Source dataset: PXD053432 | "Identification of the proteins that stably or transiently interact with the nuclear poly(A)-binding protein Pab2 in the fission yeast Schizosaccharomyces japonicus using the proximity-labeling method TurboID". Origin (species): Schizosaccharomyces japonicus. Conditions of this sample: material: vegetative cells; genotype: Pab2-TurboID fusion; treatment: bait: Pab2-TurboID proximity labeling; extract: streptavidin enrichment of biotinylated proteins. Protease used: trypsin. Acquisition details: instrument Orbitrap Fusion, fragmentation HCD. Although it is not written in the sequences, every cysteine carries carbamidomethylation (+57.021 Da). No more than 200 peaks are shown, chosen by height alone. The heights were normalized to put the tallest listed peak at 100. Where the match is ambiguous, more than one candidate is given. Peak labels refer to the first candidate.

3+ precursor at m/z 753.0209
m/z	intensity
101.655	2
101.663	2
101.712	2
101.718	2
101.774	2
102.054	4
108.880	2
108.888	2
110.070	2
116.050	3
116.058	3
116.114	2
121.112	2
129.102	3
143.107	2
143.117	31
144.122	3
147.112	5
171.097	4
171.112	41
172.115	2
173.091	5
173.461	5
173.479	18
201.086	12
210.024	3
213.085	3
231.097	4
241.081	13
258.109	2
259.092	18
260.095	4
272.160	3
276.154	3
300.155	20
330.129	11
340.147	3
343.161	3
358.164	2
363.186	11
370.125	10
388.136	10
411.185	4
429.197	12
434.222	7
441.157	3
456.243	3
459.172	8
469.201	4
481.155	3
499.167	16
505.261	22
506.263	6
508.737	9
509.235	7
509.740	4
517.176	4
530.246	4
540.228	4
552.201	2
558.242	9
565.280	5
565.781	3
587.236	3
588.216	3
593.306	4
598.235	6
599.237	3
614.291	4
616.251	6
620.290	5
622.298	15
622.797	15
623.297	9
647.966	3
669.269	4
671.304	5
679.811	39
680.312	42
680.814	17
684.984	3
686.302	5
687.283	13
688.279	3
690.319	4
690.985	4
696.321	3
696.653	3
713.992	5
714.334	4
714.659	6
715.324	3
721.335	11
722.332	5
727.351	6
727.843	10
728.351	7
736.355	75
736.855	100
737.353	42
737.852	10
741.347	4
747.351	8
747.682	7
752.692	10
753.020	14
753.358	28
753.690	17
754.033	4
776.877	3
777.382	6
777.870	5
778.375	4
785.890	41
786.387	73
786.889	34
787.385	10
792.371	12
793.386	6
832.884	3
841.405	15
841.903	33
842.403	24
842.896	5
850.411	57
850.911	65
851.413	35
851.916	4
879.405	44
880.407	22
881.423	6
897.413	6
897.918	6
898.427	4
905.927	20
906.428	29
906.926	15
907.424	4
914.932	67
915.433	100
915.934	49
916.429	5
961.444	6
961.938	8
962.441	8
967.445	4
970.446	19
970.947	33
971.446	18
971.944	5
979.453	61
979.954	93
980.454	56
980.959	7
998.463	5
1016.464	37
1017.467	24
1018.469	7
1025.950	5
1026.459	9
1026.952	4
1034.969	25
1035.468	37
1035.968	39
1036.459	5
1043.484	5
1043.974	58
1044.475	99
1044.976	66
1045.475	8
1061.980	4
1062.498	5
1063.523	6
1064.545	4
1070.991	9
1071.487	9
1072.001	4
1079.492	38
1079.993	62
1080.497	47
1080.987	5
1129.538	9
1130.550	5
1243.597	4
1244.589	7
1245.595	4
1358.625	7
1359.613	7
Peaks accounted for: 147.112 -> y1 +K; 276.154 -> y2 +E; 363.186 -> y3 +S; 434.222 -> y4 +A; 505.261 -> y5 +A; 620.290 -> y6 +D; 721.335 -> y7 +T; 792.371 -> y8 +A; 879.405 -> y9 +S; 1016.464 -> y10 +H; 508.737 -> y10++; 1129.538 -> y11 +L; 565.280 -> y11++; 1243.597 -> y12 +N; 622.298 -> y12++; 1358.625 -> y13 +D; 679.811 -> y13++; 736.355 -> y14++ +L; 785.890 -> y15++ +V; 850.411 -> y16++ +Q[Deamidated]; 914.932 -> y17++ +E; 979.453 -> y18++ +E; 1043.974 -> y19++ +E; 696.321 -> y19+++; 1079.492 -> y20++ +A; 171.112 -> b2 +VA; 300.155 -> b3 +E; 429.197 -> b4 +E; 558.242 -> b5 +E; 687.283 -> b6 +Q[Deamidated]; 129.102 -> y1-H2O; 173.091 -> y3-H2O++; 998.463 -> y10-H2O; 671.304 -> y13-NH3++; 727.351 -> y14-H2O++; 727.843 -> y14-NH3++; 776.877 -> y15-H2O++; 777.382 -> y15-NH3++; 841.405 -> y16-H2O++; 841.903 -> y16-NH3++; 905.927 -> y17-H2O++; 906.428 -> y17-NH3++; 970.446 -> y18-H2O++; 970.947 -> y18-NH3++; 1034.969 -> y19-H2O++; 1035.468 -> y19-NH3++; 1070.991 -> y20-NH3++; 411.185 -> b4-H2O; 540.228 -> b5-H2O; 669.269 -> b6-H2O; 881.423 -> b8-H2O; 143.117 -> a2; 272.160 -> a3; 530.246 -> a5; 747.351 -> prec-NH3+++; 753.020 -> prec+++; 201.086 -> internal AE; 231.097 -> internal EE-CO; 241.081 -> internal EE-H2O; 258.109 -> internal DAA; 259.092 -> internal EE; 330.129 -> internal AEE; 343.161 -> internal LDN; 370.125 -> internal EEE-H2O; 388.136 -> internal EEE; 456.243 -> internal LDNL; 459.172 -> internal AEEE; 517.176 -> internal EEEQ[Deamidated]; 102.054 -> imm(E); 110.070 -> imm(H); 144.122 -> a2 iso1; 172.115 -> b2 iso1; 260.095 -> internal EE iso1; 506.263 -> y5 iso1; 509.235 -> y10++ iso1; 509.740 -> y10++ iso2; 565.781 -> y11++ iso1; 622.797 -> y12++ iso1; 623.297 -> y12++ iso2; 680.312 -> y13++ iso1; 680.814 -> y13++ iso2; 696.653 -> y19+++ iso1; 722.332 -> y7 iso1; 728.351 -> y14-NH3++ iso1; 736.855 -> y14++ iso1; 737.353 -> y14++ iso2; 737.852 -> y14++ iso3; 747.682 -> prec-NH3+++ iso1; 753.358 -> prec+++ iso1; 753.690 -> prec+++ iso2; 786.387 -> y15++ iso1; 786.889 -> y15++ iso2; 787.385 -> y15++ iso3; 842.403 -> y16-NH3++ iso1; 850.911 -> y16++ iso1; 851.413 -> y16++ iso2; 851.916 -> y16++ iso3; 880.407 -> y9 iso1; 906.926 -> y17-NH3++ iso1; 907.424 -> y17-NH3++ iso2; 915.433 -> y17++ iso1; 915.934 -> y17++ iso2; 916.429 -> y17++ iso3; 971.446 -> y18-NH3++ iso1; 971.944 -> y18-NH3++ iso2; 979.954 -> y18++ iso1; 980.454 -> y18++ iso2; 980.959 -> y18++ iso3; 1017.467 -> y10 iso1; 1018.469 -> y10 iso2; 1035.968 -> y19-NH3++ iso1; 1044.475 -> y19++ iso1; 1044.976 -> y19++ iso2; 1045.475 -> y19++ iso3; 1071.487 -> y20-NH3++ iso1; 1079.993 -> y20++ iso1; 1080.497 -> y20++ iso2; 1130.550 -> y11 iso1
First choice: VAEEEQ[Deamidated]VLDNLHSATDAASEK, confident, 99%
Modifications: deamidation on Q6 | Molecular formula: C93H149N25O40 | Share of listed intensity explained: 89% | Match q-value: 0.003 | Protein: Reticulon-like protein (rtn1, B6JZ25) | Residues: 17-37 | Organism: Schizosaccharomyces japonicus | Neutral mass: 2256.041 Da | Order not fixed by the main ion series: none